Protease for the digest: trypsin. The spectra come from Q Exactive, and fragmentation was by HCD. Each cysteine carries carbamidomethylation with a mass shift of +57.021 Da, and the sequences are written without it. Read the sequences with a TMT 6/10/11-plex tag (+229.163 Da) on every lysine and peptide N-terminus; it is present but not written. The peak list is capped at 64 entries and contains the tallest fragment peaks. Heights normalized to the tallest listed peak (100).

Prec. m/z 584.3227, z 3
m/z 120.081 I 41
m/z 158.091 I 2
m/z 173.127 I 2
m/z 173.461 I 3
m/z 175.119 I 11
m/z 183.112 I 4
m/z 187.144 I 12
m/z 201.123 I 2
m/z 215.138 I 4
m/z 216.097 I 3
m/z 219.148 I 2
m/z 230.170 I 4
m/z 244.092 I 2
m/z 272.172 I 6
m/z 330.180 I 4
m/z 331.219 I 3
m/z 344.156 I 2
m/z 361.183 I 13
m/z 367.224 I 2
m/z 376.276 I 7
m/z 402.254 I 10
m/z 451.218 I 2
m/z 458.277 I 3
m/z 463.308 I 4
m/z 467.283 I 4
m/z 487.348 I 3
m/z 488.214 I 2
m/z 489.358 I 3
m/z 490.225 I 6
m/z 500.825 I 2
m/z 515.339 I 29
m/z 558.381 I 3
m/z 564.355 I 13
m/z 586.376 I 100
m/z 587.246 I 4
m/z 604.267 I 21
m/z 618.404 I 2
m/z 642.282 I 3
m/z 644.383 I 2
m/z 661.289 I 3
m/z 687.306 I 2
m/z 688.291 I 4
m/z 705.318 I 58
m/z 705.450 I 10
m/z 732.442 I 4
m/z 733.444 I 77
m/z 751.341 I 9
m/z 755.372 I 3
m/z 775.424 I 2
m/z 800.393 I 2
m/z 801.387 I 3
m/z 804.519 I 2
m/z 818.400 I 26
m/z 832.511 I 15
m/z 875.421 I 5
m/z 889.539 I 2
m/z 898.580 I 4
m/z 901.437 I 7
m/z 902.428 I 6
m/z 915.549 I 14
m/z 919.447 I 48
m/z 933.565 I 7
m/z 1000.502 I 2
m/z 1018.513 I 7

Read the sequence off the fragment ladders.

Precursor neutral mass is 1749.946 Da (m/z 584.3227, charge state 3+).

y series | from C-terminus | start H2O + H+ (19.018):
y1 175.119: +156.101 = R
y ion 361.183: +186.064 = a gap, perhaps W, or A + D, or E + G
y ion 490.225: +129.042 = E
y ion 604.267: +114.042 = N
y ion 705.318: +101.051 = T
y ion 818.400: +113.082 = L/I
y ion 919.447: +101.047 = T
y ion 1018.513: +99.066 = V
Last y ion to MH+: 732.44 = an unassigned stretch

b ladder, read from the N-terminal end, beginning with a proton (1.007):
b1 331.219: +330.212 = T with the terminal +229.16
b2 402.254: +71.035 = A
b3 515.339: +113.085 = L/I
b4 586.376: +71.037 = A
b5 733.444: +147.068 = F
b6 832.511: +99.067 = V
b7 933.565: +101.054 = T

Putting the steps together: TALAFVTLTNE<gap 186.064>R. This is not a full sequence. Mass does not tell L from I, so L stands for either.

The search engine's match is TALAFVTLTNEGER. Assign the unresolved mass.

The gap of 186.064 is GE, calculated 186.064.
Whole peptide: calculated 1749.946 Da, measured 1749.946.

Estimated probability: 99%
Fragment annotation: b4 586.376, b5 733.444, y6 705.318, y8 919.447, immonium F 120.081, b3 515.339, y7 818.400, y5 604.267, b6 832.511, b7-H2O 915.549, y3 361.183, internal TL-CO 187.144, y1 175.119, a5 705.450, b2 402.254, y9 1018.513, b7 933.565, y8-H2O 901.437, y4 490.225, y8-NH3 902.428, y6-NH3 688.291, internal TL 215.138, whole tag 230.170, internal VT-H2O 183.112, y5-NH3 587.246, a4 558.381, b1 331.219, a3 487.348, internal TN 216.097, y8-H2O(2+) 451.218, internal VT 201.123, a6 804.519, y7-H2O 800.393, y3-NH3 344.156, y6-H2O 687.306, y1-NH3 158.091, internal NE 244.092, y9-H2O 1000.502, internal VT-CO 173.127